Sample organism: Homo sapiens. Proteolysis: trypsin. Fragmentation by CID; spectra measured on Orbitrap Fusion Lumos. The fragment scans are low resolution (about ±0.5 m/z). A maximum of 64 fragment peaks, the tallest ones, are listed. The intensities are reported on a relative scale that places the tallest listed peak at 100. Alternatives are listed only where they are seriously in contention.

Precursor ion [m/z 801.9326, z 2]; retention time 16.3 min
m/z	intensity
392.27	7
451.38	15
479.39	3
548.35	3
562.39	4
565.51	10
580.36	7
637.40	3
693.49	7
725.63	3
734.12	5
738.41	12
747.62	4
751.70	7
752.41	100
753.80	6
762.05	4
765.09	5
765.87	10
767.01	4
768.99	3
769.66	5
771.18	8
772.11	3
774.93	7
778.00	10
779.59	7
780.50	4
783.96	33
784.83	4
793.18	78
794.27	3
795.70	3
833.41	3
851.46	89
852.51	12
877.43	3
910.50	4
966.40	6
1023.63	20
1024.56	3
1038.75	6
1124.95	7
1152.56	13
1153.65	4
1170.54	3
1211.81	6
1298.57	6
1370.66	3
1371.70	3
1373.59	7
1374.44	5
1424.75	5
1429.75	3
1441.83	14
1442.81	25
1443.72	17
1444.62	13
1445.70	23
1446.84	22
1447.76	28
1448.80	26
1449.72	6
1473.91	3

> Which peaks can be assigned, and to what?
752.41 b5
851.46 y5
793.18 precursor-H2O++
1023.63 y7
451.38 y1
1152.56 b9
852.51 y5 M+1
565.51 y2
693.49 y3
392.27 b1
580.36 b3
910.50 b7
562.39 b3-H2O
1153.65 b9 M+1
479.39 b2
637.40 b4
548.35 y2-NH3
1024.56 y7 M+1

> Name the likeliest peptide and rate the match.
  (+304.21)-SSTGDGTQNK(+304.21) | very high

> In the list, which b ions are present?
b1, b2, b3, b4, b5, b7 and b9.

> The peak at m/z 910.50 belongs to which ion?
At m/z 910.50: b7, corresponding to the first 7 residues (SSTGDGT), charge 1+.

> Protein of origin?
mRNA cap guanine-N(7) methyltransferase (RNMT, O43148), residues 117 to 126.